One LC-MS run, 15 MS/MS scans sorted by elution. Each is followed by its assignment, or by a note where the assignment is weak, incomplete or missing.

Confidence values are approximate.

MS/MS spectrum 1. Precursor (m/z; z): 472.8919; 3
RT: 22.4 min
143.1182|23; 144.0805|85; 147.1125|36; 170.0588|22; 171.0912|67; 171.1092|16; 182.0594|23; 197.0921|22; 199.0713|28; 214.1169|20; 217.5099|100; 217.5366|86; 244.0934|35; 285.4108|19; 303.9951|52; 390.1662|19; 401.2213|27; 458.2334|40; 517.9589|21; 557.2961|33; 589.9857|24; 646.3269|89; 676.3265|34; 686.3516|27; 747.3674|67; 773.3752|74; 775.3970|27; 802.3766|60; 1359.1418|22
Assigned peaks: 147.1125: y1 +K; 458.2334: y4 +SHS; 557.2961: y5 +V; 686.3516: y6 +E; 773.3752: y7 +S; 214.1169: b2 +VN; 197.0921: b2-NH3
Assignment: VNESDVSEVSHSK - very high

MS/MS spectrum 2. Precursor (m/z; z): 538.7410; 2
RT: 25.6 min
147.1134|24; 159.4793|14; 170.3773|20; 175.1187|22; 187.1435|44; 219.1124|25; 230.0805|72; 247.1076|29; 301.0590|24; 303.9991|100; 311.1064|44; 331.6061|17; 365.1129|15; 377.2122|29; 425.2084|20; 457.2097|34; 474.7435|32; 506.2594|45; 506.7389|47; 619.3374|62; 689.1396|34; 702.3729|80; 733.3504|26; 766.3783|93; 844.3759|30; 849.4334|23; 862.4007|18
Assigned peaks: 175.1187: y1 +R; 377.2122: y3 +TT; 506.2594: y4 +E; 619.3374: y5 +L; 766.3783: y6 +M(+15.99); 457.2097: y7^2 +M(+15.99); 311.1064: b2 +YM(+15.99); 425.2084: y7-CH4SO^2; 247.1076: b2-CH4SO; 506.7389: precursor-CH4SO^2
Assignment: YM(+15.99)M(+15.99)LETTR - very high

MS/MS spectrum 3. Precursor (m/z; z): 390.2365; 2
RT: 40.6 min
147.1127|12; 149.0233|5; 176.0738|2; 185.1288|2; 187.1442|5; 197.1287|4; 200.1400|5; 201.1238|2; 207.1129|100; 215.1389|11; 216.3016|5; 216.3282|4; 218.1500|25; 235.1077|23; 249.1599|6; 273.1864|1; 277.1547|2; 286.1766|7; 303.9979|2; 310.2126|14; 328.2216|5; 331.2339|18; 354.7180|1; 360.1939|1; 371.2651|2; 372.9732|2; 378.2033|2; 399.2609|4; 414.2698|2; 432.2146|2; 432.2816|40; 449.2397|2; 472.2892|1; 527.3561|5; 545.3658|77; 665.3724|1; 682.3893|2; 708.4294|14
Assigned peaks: 147.1127: y1 +K; 218.1500: y2 +A; 331.2339: y3 +L; 432.2816: y4 +T; 545.3658: y5 +I; 273.1864: y5^2; 708.4294: y6 +Y; 354.7180: y6^2; 235.1077: b2 +AY; 449.2397: b4 +IT; 200.1400: y2-H2O; 201.1238: y2-NH3; 414.2698: y4-H2O; 527.3561: y5-H2O; 207.1129: a2; 185.1288: internal LA; 187.1442: internal IT-CO; 197.1287: internal IT-H2O; 215.1389: internal IT; 249.1599: internal YI-CO; 277.1547: internal YI; 286.1766: internal TLA; 310.2126: internal ITL-H2O; 328.2216: internal ITL; 360.1939: internal YIT-H2O; 378.2033: internal YIT; 399.2609: internal ITLA
Assignment: AYITLAK - very high

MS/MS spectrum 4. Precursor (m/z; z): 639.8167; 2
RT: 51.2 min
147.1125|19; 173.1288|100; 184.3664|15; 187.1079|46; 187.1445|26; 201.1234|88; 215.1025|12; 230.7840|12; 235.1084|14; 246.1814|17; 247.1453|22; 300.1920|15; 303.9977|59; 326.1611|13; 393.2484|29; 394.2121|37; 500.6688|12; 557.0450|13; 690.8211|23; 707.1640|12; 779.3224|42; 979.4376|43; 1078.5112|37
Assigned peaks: 779.3224: y6; 979.4376: y8 +SI; 1078.5112: y9 +V; 201.1234: b2 +TV; 300.1920: b3 +V; 173.1288: a2; 187.1079: internal VS
Assignment: TVVSIMEDQKE - high

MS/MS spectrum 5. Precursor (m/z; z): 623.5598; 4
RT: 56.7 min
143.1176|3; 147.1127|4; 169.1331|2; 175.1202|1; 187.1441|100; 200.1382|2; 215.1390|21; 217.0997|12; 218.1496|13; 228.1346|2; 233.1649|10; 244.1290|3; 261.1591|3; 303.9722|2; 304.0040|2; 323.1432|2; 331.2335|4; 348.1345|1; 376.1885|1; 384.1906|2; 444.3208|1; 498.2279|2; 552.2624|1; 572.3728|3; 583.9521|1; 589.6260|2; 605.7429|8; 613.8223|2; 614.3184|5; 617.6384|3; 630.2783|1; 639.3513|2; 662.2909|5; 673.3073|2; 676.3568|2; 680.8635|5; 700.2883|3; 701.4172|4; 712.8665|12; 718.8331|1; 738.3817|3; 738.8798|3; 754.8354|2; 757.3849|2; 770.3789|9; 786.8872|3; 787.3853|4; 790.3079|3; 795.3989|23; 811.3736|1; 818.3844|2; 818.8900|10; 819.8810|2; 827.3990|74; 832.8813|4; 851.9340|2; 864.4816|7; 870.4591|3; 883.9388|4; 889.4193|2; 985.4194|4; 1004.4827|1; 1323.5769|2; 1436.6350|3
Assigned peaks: 147.1127: y1 +K; 218.1496: y2 +A; 639.3513: y6; 673.3073: y12^2; 754.8354: y13^2 +Y; 811.3736: y14^2 +I; 757.3849: b7; 870.4591: b8 +I; 200.1382: y2-H2O; 786.8872: b14-H2O^2; 787.3853: b14-NH3^2
Assignment: TTRPETAIIYNSNEDFHVGQAK - high
Probably mixed in: TLNDM(+15.99)RQEYEQLIAK [z=3] - 215.1390: b2; 331.2335: y3; 572.3728: y5; 701.4172: y6; 864.4816: y7

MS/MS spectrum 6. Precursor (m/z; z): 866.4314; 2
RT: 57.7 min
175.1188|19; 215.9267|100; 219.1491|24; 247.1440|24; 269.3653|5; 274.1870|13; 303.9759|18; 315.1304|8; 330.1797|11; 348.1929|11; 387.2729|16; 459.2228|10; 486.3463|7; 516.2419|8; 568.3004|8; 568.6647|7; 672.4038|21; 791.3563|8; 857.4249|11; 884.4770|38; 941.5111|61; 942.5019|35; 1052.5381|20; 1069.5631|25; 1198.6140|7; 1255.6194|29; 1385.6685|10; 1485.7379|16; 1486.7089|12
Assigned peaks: 175.1188: y1 +R; 274.1870: y2 +V; 387.2729: y3 +L; 486.3463: y4 +V; 672.4038: y6 +GE; 884.4770: y8 +PD; 941.5111: y9 +G; 1069.5631: y10 +Q; 1198.6140: y11 +E; 1255.6194: y12 +G; 1485.7379: y14 +TE; 247.1440: b2 +VF; 348.1929: b3 +T; 791.3563: b7; 1052.5381: y10-NH3; 330.1797: b3-H2O; 459.2228: b4-H2O; 516.2419: b5-H2O; 219.1491: a2; 857.4249: precursor-H2O^2; 315.1304: internal GEQ
Assignment: VFTEGEQGPDGEVLVR - very high

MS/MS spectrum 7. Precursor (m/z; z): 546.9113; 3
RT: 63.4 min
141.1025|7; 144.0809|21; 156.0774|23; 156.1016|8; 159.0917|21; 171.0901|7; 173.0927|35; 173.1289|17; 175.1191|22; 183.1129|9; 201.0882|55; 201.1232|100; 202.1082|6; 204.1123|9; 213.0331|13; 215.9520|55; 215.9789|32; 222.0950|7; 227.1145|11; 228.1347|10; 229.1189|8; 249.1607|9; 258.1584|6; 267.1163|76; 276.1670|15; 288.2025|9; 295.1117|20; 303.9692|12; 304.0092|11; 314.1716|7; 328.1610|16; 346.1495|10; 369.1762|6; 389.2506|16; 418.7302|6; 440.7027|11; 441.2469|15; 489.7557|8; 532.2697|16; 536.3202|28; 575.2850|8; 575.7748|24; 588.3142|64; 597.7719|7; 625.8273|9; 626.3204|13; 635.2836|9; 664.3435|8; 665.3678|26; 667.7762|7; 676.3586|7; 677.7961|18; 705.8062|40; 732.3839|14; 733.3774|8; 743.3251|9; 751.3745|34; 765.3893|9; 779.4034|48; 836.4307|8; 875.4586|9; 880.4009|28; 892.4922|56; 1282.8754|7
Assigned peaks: 175.1191: y1 +R; 880.4009: y6; 440.7027: y6^2; 597.7719: y8^2 +WQ; 705.8062: y10^2 +SE; 229.1189: b2 +DI; 201.1232: a2; 159.0917: imm. W
Assignment: DISEWQHEEFYR - high
Probably mixed in: AELNEFLTR [z=2] - 201.0882: b2; 276.1670: y2; 314.1716: b3; 389.2506: y3; 536.3202: y4; 665.3678: y5; 779.4034: y6; 892.4922: y7

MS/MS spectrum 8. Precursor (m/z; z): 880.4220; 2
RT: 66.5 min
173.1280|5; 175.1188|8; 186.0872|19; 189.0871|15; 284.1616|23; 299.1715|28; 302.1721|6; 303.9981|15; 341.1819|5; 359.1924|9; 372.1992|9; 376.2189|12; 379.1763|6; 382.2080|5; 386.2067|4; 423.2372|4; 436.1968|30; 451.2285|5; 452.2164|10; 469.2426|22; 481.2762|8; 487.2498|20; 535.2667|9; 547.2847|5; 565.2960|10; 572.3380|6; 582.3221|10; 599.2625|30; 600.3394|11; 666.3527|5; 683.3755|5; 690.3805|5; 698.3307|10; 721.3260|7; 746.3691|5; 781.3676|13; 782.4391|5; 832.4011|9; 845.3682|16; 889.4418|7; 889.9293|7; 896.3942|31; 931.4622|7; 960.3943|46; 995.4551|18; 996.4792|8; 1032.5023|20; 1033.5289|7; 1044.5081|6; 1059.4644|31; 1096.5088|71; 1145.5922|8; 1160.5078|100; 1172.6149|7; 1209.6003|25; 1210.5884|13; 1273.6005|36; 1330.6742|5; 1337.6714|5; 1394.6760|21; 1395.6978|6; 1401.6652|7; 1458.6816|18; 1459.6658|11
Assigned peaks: 175.1188: y1 +R; 379.1763: y3 +GM(+15.99); 436.1968: y4 +G; 599.2625: y5 +Y; 698.3307: y6 +V; 845.3682: y7 +M(+15.99); 960.3943: y8 +D; 1059.4644: y9 +V; 1160.5078: y10 +T; 1273.6005: y11 +I; 1401.6652: y12 +Q; 1458.6816: y13 +G; 189.0871: b2 +TS; 302.1721: b3 +I; 359.1924: b4 +G; 487.2498: b5 +Q; 600.3394: b6 +I; 372.1992: y4-CH4SO; 535.2667: y5-CH4SO; 781.3676: y7-CH4SO; 896.3942: y8-CH4SO; 1096.5088: y10-CH4SO; 1209.6003: y11-CH4SO; 1394.6760: y13-CH4SO; 721.3260: y13-NH3^2; 284.1616: b3-H2O; 341.1819: b4-H2O; 469.2426: b5-H2O; 582.3221: b6-H2O; 683.3755: b7-H2O; 782.4391: b8-H2O; 1044.5081: b10-H2O; 572.3380: a6; 186.0872: internal GQ; 299.1715: internal IGQ; 386.2067: internal SIGQ
Assignment: TSIGQITVDM(+15.99)VYGGM(+15.99)R - very high

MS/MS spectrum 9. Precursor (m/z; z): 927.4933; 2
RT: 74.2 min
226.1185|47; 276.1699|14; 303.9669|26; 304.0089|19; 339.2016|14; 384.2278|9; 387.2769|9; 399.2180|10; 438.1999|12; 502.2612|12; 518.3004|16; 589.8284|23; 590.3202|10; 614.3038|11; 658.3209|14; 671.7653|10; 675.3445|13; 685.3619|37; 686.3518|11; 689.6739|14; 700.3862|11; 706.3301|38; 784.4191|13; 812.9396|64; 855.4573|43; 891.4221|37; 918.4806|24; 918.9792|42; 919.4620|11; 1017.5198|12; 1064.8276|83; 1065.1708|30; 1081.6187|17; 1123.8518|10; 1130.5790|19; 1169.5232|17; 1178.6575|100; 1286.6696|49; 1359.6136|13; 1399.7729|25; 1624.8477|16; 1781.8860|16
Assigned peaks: 1017.5198: y9; 1130.5790: y10 +I; 1286.6696: y12 +GV; 1399.7729: y13 +I; 700.3862: y13^2; 1624.8477: y15 +PQ; 812.9396: y15^2; 438.1999: b4-NH3; 918.4806: precursor-H2O^2; 918.9792: precursor-NH3^2; 339.2016: internal PQI
Assignment: QTPQIGVIEDLHAAAYK - moderate or VGINYQPPTVVPGGDLAR at M+1 - very low
More than one peptide fits the precursor and some of the fragments.

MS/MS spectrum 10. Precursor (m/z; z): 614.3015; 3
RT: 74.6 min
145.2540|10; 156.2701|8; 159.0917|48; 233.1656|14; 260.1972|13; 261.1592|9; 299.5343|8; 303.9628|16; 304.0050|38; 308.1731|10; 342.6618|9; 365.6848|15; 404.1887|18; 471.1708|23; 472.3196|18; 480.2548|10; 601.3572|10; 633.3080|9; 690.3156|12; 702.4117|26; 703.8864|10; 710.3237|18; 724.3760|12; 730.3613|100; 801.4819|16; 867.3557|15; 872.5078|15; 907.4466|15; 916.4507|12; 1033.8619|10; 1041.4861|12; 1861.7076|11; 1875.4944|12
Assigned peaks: 260.1972: y2 +IK; 633.3080: y5 +EED; 730.3613: y6 +P; 365.6848: y6^2; 916.4507: y7 +W; 308.1731: b3 +GHI; 480.2548: b5 +AT; 724.3760: b7 +ML; 907.4466: b9-H2O; 471.1708: internal PEED; 159.0917: imm. W
Assignment: GHIATMLNSWPEEDIK - high

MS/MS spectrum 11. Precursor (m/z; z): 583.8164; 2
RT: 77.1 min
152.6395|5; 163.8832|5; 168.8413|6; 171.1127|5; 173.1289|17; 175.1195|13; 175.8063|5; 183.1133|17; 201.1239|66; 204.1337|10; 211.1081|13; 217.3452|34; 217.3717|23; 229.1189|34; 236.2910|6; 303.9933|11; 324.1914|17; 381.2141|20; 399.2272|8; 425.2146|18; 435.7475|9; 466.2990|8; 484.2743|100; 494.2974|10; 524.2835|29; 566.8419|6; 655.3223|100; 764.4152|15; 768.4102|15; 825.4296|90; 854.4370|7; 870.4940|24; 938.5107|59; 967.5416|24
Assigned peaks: 175.1195: y1 +R; 425.2146: y3 +SY; 524.2835: y4 +V; 655.3223: y5 +M; 768.4102: y6 +I; 825.4296: y7 +G; 938.5107: y8 +L; 229.1189: b2 +EV; 399.2272: b4 +LG; 211.1081: b2-H2O; 324.1914: b3-H2O; 381.2141: b4-H2O; 494.2974: b5-H2O; 201.1239: a2; 171.1127: internal LG
Assignment: EVLGIMVSYR - very high

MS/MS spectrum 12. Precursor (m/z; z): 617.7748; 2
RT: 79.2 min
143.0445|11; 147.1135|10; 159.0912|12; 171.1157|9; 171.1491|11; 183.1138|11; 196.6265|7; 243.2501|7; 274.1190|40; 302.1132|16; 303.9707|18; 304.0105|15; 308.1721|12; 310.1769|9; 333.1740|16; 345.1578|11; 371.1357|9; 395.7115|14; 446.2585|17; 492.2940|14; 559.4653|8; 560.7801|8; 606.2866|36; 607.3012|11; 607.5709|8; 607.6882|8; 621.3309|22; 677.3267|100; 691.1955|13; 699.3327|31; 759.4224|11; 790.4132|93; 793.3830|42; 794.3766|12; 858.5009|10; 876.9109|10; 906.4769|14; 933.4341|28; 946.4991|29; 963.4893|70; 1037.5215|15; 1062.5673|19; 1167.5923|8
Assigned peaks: 147.1135: y1 +K; 310.1769: y2 +Y; 699.3327: y5 +PYE; 933.4341: y7 +SF; 302.1132: b2 +DW; 371.1357: b3-H2O; 274.1190: a2; 159.0912: imm. W
Assignment: DWSFPYEYK - high
Probably mixed in: VAHALENGLGVIAC(+57.02)IGEK [z=3] - 308.1721: b3; 333.1740: y3; 446.2585: y4; 492.2940: b5; 606.2866: y5; 621.3309: b6; 677.3267: y6; 790.4132: y7; 946.4991: y9

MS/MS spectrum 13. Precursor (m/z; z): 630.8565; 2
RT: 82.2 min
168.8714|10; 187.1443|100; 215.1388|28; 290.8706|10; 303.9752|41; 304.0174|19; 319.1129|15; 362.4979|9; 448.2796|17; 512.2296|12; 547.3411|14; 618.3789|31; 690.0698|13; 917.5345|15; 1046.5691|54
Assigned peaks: 448.2796: y4; 547.3411: y5 +V; 618.3789: y6 +A; 917.5345: y9 +DAI; 1046.5691: y10 +E; 215.1388: b2 +TI; 512.2296: b5-H2O; 187.1443: a2
Assignment: TIEDAIAVLSTK - high

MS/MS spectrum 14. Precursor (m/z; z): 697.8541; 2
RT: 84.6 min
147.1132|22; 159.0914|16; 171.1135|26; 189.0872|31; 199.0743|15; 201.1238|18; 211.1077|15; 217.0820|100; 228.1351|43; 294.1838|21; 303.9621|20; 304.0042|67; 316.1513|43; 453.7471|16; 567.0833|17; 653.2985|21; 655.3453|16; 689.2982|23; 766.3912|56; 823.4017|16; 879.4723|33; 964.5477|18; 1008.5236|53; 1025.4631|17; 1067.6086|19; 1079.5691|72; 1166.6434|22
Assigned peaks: 147.1132: y1 +K; 294.1838: y2 +F; 766.3912: y6; 879.4723: y7 +I; 1008.5236: y8 +E; 1079.5691: y9 +A; 217.0820: b2 +SE; 316.1513: b3 +V; 199.0743: b2-H2O; 189.0872: a2; 171.1135: internal VA
Assignment: SEVAEIC(+57.02)QAIFK - very high

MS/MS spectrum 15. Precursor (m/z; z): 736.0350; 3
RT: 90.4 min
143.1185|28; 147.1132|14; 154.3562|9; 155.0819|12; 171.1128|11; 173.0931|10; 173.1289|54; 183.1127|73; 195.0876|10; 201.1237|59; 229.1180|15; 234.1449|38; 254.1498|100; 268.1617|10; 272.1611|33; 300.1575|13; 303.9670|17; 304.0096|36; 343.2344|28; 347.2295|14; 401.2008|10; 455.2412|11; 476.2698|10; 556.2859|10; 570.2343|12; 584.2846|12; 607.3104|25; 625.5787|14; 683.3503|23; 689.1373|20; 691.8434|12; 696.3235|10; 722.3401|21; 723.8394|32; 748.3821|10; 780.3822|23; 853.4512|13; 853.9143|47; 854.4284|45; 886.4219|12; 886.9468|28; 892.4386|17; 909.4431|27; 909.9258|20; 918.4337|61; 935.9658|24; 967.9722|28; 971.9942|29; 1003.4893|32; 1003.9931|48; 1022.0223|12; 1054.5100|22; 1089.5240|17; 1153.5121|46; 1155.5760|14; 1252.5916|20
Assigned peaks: 147.1132: y1 +K; 234.1449: y2 +S; 347.2295: y3 +I; 476.2698: y4 +E; 607.3104: y5 +M; 722.3401: y6 +D; 892.4386: y8 +GI; 1153.5121: y11 +GGM(+15.99); 1252.5916: y12 +V; 723.8394: y14^2 +GH; 780.3822: y15^2 +L; 853.9143: y16^2 +F; 918.4337: y17^2 +E; 967.9722: y18^2 +V; 1003.4893: y19^2 +A; 201.1237: b2 +VT; 272.1611: b3 +A; 1089.5240: y11-CH4SO; 691.8434: y14-CH4SO^2; 748.3821: y15-CH4SO^2; 909.9258: y17-NH3^2; 935.9658: y18-CH4SO^2; 183.1127: b2-H2O; 254.1498: b3-H2O; 173.1289: a2; 143.1185: internal AV-CO; 155.0819: internal TA-H2O; 171.1128: internal AV; 173.0931: internal TA; 195.0876: internal GH; 229.1180: internal VE; 300.1575: internal AVE; 401.2008: internal TAVE; 455.2412: internal FLGH; 1003.9931: y19^2 M+1
Assignment: VTAVEFLGHVGGM(+15.99)GIDMEISK - very high

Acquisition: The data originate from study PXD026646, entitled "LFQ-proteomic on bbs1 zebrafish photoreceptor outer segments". Source species: Danio rerio. Study of the role of Bbs1/BBSome in zebrafish photoreceptor outer segment protein composition. Outer segments were mechanically isolated and sucrose-gradient enriched from adult (5 month) zygotic bbs1 mutants and wild-type sibling controls (4 pooled samples each) and analysed by label-free quantitative proteomics. Protein digestion was performed with trypsin. Mass spectrometer Q Exactive HF, fragmentation HCD.